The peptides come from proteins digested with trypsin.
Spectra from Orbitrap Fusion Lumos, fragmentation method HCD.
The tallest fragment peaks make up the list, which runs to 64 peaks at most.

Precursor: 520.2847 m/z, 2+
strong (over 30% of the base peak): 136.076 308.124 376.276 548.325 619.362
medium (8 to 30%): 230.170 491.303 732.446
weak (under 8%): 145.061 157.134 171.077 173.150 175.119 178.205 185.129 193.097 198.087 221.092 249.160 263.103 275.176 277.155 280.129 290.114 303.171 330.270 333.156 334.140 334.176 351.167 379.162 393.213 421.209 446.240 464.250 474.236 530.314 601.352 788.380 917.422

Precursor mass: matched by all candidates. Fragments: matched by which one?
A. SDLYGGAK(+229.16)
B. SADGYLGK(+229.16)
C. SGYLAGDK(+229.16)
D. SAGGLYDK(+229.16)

Option C, SGYLAGDK(+229.16). Matched b and y ions per candidate: 1 for A, 1 for B, 8 for C and 2 for D.

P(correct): 0.99
Marked peaks:
y1 376.28
y2 491.30
y3 548.33
y4 619.36
y5 732.45
b2 145.06
b3 308.12
b4 421.21
y3-H2O 530.31
y4-H2O 601.35
b3-H2O 290.11
b5-H2O 474.24
a3 280.13
a4 393.21
LA-CO internal 157.13
LA internal 185.13
GY-CO internal 193.10
GY internal 221.09
YL-CO internal 249.16
YL internal 277.16
GYL internal 334.18
imm Y 136.08
cleaved tag 230.17